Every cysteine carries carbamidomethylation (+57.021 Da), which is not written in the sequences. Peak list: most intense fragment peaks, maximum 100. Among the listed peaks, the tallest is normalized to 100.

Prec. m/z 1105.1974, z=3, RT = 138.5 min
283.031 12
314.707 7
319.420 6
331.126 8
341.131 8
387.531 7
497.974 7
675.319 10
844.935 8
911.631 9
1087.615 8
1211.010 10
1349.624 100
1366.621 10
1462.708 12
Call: VTM[+15.9949]NQQEFTLSAGDSLLIPEQSQYQWQR (prob. 60%); something unlisted (prob. 40%)
Neutral mass: 3312.570 Da
Marked peaks: 331.126 -> internal-SAGD, 675.319 -> y10(2+), 844.935 -> y13(2+), 1349.624 -> y10, 1366.621 -> b12, 1462.708 -> y11

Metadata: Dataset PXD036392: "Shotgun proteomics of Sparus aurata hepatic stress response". Organism: Sparus aurata. The sample: material: liver; trial: hypoxia; time: 48 h. For digestion, trypsin was used. MS/MS acquired on Q Exactive.